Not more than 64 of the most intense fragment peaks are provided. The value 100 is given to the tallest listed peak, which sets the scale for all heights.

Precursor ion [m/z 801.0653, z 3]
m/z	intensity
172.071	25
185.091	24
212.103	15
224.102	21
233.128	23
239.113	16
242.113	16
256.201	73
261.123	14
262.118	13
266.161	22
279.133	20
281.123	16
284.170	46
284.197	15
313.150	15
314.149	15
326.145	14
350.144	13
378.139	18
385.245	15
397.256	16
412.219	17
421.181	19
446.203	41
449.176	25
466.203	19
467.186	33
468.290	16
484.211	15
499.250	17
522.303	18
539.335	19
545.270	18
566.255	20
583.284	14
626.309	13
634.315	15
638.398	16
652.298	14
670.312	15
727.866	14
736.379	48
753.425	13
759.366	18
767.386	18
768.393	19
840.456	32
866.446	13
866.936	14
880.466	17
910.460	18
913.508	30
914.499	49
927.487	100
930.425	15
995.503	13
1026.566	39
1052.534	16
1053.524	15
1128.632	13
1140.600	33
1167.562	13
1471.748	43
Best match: [Carbamidomethyl]-GGPGSAVSPYPSFNVSSDVAALHK
Certainty: fair, 75%
Not ruled out: another sequence or form (speculative, 25%)
Annotated peaks:
ion	m/z
y9	927.487
y14++	736.379
y2	284.170
y14	1471.748
internal PSFN	446.203
y10	1026.566
y11	1140.600
y8	840.456
b2	172.071
internal SP	185.091
internal PY-CO	233.128
y2-H2O	266.161
internal PGS-H2O	224.102
b6-H2O	466.203
y5	539.335
y9-NH3	910.460
y5-NH3	522.303
internal PSFNV	545.270
internal PGSAVS	499.250
y8-NH3++	412.219
y4	468.290
y6	638.398
internal PGS	242.113
y3	397.256
b8	670.312
internal GPG	212.103
b10	930.425
internal PGSA	313.150
b6	484.211
b7	583.284
b4	326.145
internal PY	261.123
b8-H2O	652.298
y14-NH3++	727.866
y7	753.425
y16++	866.446
internal FN	262.118

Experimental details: The sample: genotype: wild type; material: lung. Peptides were produced with trypsin as the protease. Fragmentation: HCD.